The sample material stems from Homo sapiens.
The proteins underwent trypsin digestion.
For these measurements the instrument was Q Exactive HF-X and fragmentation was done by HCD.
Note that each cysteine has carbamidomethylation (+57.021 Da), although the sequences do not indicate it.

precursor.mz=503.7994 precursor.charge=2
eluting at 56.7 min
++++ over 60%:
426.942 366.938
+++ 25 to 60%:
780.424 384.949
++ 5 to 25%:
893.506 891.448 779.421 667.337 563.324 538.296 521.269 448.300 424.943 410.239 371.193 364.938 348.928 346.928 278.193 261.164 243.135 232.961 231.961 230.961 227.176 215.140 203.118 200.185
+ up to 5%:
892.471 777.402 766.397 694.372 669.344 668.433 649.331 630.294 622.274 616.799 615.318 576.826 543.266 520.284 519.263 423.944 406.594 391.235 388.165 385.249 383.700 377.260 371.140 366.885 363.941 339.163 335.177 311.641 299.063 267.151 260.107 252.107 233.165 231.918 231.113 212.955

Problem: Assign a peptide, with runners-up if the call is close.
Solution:
* LILEQMQK[+4.0251], probability 99%

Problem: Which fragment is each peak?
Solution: 227.176 b2; 410.239 y3; 520.284 y4-H2O; 521.269 y4-NH3; 538.296 y4; 649.331 y5-H2O; 667.337 y5; 780.424 y6; 893.506 y7

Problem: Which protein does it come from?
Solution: Stress-induced-phosphoprotein 1 (STIP1, P31948), residues 506 to 513.

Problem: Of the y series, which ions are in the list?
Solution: y3, y4, y5, y6 and y7.

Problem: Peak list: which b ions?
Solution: b2.

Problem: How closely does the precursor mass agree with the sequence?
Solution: Theoretical m/z = 503.7988, thus error = +1.2 ppm.